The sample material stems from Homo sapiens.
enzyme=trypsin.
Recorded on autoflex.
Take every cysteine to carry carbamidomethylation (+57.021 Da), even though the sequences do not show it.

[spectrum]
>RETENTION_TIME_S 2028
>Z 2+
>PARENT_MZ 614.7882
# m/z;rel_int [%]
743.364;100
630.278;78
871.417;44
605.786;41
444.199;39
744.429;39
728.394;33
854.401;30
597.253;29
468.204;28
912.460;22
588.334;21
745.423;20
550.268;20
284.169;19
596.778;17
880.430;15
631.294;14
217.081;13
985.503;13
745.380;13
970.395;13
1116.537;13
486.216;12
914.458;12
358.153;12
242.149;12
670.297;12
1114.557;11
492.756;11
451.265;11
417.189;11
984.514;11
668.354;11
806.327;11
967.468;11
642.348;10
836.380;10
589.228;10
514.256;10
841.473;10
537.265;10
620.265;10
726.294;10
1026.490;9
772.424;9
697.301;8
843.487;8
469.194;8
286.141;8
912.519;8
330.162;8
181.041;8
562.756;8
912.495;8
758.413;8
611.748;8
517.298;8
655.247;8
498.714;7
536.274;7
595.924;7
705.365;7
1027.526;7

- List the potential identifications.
  EDLQLWCHK
Certainty: secure, 99%
Could also be: -

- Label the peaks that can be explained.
  y5	743.364
y4	630.278
y6	871.417
precursor-18(2+)	605.786
y3	444.199
y6-17	854.401
internal-LWCH	597.253
b4-18	468.204
y8(2+)	550.268
y2	284.169
a2	217.081
b4	486.216
internal-LQ	242.149
y7(2+)	492.756
y7-17	967.468
b4-17	469.194
a3	330.162

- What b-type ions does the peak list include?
  b4.

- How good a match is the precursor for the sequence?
  The calculated value is m/z 614.7926, and the resulting error is -7.2 ppm.

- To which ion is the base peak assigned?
  For m/z 743.364, the assignment is y5: the last 5 residues (LWCHK), charge 1+.